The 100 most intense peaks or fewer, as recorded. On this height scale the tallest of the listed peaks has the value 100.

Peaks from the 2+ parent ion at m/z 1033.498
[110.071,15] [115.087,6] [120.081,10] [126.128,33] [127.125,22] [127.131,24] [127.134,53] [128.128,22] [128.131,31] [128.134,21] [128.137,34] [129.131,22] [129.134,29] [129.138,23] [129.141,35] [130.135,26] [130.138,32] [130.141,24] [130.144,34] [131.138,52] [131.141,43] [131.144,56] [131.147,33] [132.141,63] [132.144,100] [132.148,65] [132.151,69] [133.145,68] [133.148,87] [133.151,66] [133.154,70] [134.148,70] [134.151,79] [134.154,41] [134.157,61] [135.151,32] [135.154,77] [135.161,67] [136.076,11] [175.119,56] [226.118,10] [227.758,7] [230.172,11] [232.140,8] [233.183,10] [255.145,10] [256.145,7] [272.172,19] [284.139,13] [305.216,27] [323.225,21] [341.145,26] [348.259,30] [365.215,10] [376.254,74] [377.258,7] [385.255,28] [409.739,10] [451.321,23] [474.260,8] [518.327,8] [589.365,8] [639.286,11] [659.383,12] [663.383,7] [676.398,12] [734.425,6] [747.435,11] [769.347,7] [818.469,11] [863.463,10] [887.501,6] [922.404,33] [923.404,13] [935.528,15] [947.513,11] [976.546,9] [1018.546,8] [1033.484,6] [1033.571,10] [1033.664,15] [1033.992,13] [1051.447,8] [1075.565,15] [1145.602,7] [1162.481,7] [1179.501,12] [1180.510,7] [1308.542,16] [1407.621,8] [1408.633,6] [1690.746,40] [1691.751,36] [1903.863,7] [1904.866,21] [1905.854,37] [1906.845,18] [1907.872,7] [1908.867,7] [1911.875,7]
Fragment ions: 175.119 -> y1 +R; 639.286 -> y4 +YWD; 922.404 -> y7 +GPE; 1051.447 -> y8 +E; 1179.501 -> y9 +Q; 1308.542 -> y10 +E; 1407.621 -> y11 +V; 1690.746 -> y13 +PW; 376.254 -> b1 +(tmtpro)-A; 659.383 -> b3 +PW; 887.501 -> b5 +VE; 1162.481 -> y9-NH3; 348.259 -> a1; 769.347 -> int(PWVEQE); 136.076 -> Imm-Y; 305.216 -> whole tag; 126.128 -> tag reporter; 127.125 -> tag reporter; 127.131 -> tag reporter; 127.134 -> tag reporter; 128.128 -> tag reporter; 128.131 -> tag reporter; 128.134 -> tag reporter; 128.137 -> tag reporter; 129.131 -> tag reporter; 129.134 -> tag reporter; 129.138 -> tag reporter; 129.141 -> tag reporter; 130.135 -> tag reporter; 130.138 -> tag reporter; 130.141 -> tag reporter; 130.144 -> tag reporter; 131.138 -> tag reporter; 131.141 -> tag reporter; 131.144 -> tag reporter; 131.147 -> tag reporter; 132.141 -> tag reporter; 132.144 -> tag reporter; 132.148 -> tag reporter; 132.151 -> tag reporter; 133.145 -> tag reporter; 133.148 -> tag reporter; 133.151 -> tag reporter; 133.154 -> tag reporter; 134.148 -> tag reporter; 134.151 -> tag reporter; 134.154 -> tag reporter; 134.157 -> tag reporter; 135.151 -> tag reporter; 135.154 -> tag reporter; 135.161 -> tag reporter; 377.258 -> b1 isotope; 923.404 -> y7 isotope; 1180.510 -> y9 isotope; 1408.633 -> y11 isotope; 1691.751 -> y13 isotope
Peptide candidates:
1) (tmtpro)-APWVEQEGPEYWDR: 99%
Modifications: a TMTpro tag on the N-terminus; Molecular formula: C89[13C]7H133N21[15N]2O28; Share of listed intensity explained: 80%; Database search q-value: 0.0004; Observed mass: 2064.981 Da; Order not fixed by the main ion series: P2-W3, G8-E10, Y11-D13

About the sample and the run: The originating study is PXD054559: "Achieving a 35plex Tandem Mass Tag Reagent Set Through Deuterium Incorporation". Sample: Homo sapiens. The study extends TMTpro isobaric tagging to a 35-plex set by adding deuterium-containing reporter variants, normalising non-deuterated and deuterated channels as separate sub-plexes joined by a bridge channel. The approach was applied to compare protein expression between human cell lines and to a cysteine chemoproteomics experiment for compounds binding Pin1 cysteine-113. Conditions of this sample: material: cells. Proteins were digested with trypsin. Peptide fragmentation: HCD.